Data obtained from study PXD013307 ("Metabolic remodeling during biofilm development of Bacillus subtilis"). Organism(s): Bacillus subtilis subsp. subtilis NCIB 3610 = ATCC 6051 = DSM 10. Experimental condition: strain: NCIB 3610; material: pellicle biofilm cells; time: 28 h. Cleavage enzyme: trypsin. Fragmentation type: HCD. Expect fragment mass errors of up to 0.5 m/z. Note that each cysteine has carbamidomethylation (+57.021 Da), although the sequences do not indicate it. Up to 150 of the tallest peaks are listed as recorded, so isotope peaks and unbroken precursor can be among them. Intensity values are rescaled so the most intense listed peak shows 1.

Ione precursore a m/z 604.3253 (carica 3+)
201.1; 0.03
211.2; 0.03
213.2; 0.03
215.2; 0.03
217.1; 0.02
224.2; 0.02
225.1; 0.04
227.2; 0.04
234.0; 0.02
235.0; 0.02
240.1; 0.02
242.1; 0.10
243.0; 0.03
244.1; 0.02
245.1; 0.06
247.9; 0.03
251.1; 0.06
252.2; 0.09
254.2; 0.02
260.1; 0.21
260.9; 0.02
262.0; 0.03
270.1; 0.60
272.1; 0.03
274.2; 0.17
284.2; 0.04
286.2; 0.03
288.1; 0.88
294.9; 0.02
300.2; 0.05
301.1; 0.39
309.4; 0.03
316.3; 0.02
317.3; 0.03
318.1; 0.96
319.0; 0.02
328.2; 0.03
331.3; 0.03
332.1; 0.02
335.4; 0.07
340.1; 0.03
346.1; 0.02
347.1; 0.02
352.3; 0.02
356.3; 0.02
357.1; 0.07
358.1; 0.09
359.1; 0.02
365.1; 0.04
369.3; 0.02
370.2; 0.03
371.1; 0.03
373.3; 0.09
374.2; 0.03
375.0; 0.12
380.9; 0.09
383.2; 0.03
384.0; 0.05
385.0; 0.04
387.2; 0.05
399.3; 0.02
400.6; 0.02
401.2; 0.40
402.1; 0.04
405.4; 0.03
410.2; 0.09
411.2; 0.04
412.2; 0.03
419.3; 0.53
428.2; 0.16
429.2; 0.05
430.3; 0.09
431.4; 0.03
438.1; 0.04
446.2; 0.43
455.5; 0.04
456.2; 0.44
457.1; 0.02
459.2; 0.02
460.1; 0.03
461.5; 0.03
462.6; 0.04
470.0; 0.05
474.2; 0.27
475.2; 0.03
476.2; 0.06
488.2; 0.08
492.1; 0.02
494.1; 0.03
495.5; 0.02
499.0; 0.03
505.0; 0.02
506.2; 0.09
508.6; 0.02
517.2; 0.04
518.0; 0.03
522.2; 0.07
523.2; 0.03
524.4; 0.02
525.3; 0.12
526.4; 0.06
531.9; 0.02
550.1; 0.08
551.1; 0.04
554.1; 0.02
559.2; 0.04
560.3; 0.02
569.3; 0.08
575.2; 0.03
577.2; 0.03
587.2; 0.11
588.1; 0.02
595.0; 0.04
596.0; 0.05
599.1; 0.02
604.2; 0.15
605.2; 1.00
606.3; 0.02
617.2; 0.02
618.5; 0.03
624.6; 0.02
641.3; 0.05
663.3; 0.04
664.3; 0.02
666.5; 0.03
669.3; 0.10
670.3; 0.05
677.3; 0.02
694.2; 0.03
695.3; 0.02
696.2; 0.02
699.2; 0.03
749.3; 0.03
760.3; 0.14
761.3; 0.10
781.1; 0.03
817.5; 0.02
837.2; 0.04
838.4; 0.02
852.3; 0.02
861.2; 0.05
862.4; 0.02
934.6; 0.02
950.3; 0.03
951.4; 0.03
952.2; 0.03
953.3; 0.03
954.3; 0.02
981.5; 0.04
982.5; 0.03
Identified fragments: {"387.2": "y3 +PDR", "550.1": "y4 +Y", "760.3": "y6 +PL", "380.9": "y6^2", "286.2": "b2 +ER", "669.3": "b5 +VHF", "419.3": "b7^2 +PA", "410.2": "b7-18^2", "551.1": "y4 isotope", "670.3": "b5 isotope"}
Plausible peptides:
1) ERVHFPALTPLYPDR | near certain, 99%
Modifications: none; Chemical formula: C84H127N23O22; Calculated mass: 1809.9526 Da; Protein: Transcription termination factor Rho (rho, Q03222); Location: 131-145; Order not fixed by the main ion series: E1-R2, V3-F5, P6-A7, L8-T9, P10-L11, P13-R15